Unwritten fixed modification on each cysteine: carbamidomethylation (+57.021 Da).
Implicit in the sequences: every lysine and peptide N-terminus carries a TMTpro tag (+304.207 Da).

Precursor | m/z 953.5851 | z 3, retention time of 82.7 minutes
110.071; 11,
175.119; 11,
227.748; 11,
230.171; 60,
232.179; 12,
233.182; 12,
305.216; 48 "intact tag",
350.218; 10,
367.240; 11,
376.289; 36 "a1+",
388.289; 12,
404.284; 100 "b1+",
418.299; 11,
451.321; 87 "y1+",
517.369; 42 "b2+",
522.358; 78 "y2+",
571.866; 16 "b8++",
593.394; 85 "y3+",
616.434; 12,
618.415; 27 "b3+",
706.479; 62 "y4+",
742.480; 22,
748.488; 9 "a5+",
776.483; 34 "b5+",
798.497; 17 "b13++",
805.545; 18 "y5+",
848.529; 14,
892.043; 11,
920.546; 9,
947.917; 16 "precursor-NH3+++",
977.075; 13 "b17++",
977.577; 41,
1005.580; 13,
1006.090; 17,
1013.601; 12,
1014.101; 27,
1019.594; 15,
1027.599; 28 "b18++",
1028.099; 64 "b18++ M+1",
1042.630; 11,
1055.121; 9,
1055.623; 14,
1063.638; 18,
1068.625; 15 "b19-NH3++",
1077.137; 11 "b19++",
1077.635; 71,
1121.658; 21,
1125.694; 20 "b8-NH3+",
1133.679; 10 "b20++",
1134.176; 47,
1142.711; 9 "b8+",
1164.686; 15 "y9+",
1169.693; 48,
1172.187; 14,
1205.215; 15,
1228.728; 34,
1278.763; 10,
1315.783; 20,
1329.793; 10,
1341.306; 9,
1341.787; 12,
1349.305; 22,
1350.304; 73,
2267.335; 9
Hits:
  VLTGTPLRPGVSIVSGNTVLAAK (0.99)
Mods: only the fixed ones; Molecular formula: C116[13C]14H226N30[15N]4O36; Monoisotopic mass: 2857.7250 Da; Precursor error: +3.0 ppm; Backbone bonds with an ion: 13 of 22; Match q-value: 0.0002; Precursor neutral mass: 2857.733 Da; Order not shown by the fragments: G4-T5, P6-R8, P9-I13, S15-N17

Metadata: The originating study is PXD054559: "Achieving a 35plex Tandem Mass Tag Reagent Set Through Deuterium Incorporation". The specimen is from Homo sapiens. The sample: material: cells. Proteins were digested with trypsin. The data were collected using HCD fragmentation.